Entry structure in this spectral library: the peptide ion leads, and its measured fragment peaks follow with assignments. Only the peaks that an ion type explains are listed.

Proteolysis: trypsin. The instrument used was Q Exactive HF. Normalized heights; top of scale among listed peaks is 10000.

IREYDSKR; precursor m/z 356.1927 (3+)
195.6267(10000) y3 2+
677.3257(3464) b5
175.1194(2346) y1
136.0760(1956) Y immonium
390.2464(1642) y3
303.2146(1450) y2
86.0971(1270) L/I immonium
350.1908(938) p-H2O 3+
477.2436(929) y7 2+
399.2348(927) b3
505.2740(889) y4
186.6214(812) y3-H2O 2+
253.1656(746) b2-NH3
270.1921(571) b2
562.3036(483) b4
371.2419(407) a3
468.2385(254) y7-H2O 2+
253.1390(240) y4 2+
564.2435(222) internal REYD
286.1871(191) y2-NH3
143.5975(191) y2-NH3 2+
84.0815(189) K-NH3 immonium
334.6705(160) y5 2+
88.0399(147) D immonium
Est. probability: 99%

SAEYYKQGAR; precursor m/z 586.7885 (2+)
159.0765(10000) b2
722.3958(9893) y6
288.1183(9119) b3
131.0814(9068) a2
559.3303(8477) y5
885.4548(7254) y7
136.0760(5252) Y immonium
175.1191(4771) y1
443.2328(4730) y7 2+
498.7461(4014) y8-H2O 2+
84.0812(2403) K-NH3 immonium
431.2372(2268) y4
543.2751(1973) y9 2+
507.7552(1969) y8 2+
102.0559(1675) E immonium
1014.4988(1666) y8
303.1771(1653) y3
Est. probability: 99%

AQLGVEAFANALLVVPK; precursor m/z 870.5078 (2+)
200.1030(10000) b2
244.1657(7358) y2
1271.7369(3289) y12
343.2344(2991) y3
183.0766(2499) b2-NH3
1142.6931(2482) y11
1071.6566(2059) y10
370.2078(2052) b4
924.5905(1843) y9
129.1024(1715) y1-H2O
1427.8297(1714) y14
313.1870(1632) b3
226.1552(1165) y2-H2O
441.2836(1151) a5
469.2764(1149) b5
270.1809(1099) internal LGV
555.3880(1050) y5
442.3077(1040) y4
147.1127(955) y1
853.5554(877) y8
1540.9078(872) y15
299.1714(822) internal QLG
171.1126(759) internal LG
120.0813(757) F immonium
399.2242(654) internal LGVE
242.1503(626) internal QL
157.0967(617) internal GV
Est. probability: 99%

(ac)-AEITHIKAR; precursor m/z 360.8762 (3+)
86.0970(10000) L/I immonium
175.1190(4335) y1
312.7000(4155) y5 2+
363.2248(4006) y6 2+
114.0552(3640) b1
475.2835(3169) y8-H2O 2+
102.0552(2825) E immonium
84.0814(2226) K-NH3 immonium
487.3371(2156) y4
374.2514(2142) y3
110.0714(1995) H immonium
484.2861(1992) y8 2+
84.0451(1982) E-H2O immonium
86.0605(1883) a1
725.4381(1246) y6
419.7646(1153) y7 2+
Est. probability: 99%